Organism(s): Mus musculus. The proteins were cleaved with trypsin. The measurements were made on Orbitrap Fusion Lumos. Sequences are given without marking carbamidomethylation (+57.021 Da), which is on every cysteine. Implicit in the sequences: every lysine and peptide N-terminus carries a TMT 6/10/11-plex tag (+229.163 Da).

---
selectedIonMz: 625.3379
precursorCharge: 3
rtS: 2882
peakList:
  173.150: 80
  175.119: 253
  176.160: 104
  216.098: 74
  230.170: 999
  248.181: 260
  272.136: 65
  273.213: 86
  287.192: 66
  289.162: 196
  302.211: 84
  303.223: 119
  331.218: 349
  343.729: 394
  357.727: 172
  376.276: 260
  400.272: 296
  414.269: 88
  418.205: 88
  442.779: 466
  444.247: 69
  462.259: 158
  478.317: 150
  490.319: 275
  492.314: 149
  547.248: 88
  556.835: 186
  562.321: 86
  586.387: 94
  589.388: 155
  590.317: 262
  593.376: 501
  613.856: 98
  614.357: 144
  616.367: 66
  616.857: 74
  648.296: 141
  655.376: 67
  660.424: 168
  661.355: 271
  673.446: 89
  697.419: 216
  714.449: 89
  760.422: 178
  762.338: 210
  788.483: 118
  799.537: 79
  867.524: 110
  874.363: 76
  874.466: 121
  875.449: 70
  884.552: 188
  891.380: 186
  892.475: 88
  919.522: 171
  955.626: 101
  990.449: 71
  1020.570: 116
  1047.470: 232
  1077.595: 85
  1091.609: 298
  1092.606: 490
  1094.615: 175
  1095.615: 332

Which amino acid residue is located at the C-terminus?
The residue is arginine (R).

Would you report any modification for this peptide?
No reportable modification.

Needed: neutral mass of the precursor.
1872.992 Da, found by subtracting 1.00728 from the m/z and multiplying the difference by 3.

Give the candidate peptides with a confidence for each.
- RLSQIGVENTEENR, 0.99

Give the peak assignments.
175.12 y1
230.17 tag ion
272.14 y2-17
289.16 y2
357.73 b4^2
414.27 b5^2
418.21 y3
442.78 b6^2
492.31 b7^2
547.25 y4
556.84 b8^2
586.39 b3
613.86 b9^2
614.36 b9^2+i
648.30 y5
655.38 b10-18^2
697.42 b4-17
714.45 b4
762.34 y6
867.52 b6-17
884.55 b6
891.38 y7
990.45 y8
1047.47 y9
Further peaks fit a co-eluting peptide: TMQAVNK/2 at m/z 625.37, with y1 376.28, b2 462.26, y2 490.32, y3 589.39, b3 590.32, y4 660.42, b4 661.36, b5 760.42, y5 788.48, b6 874.47, y6 919.52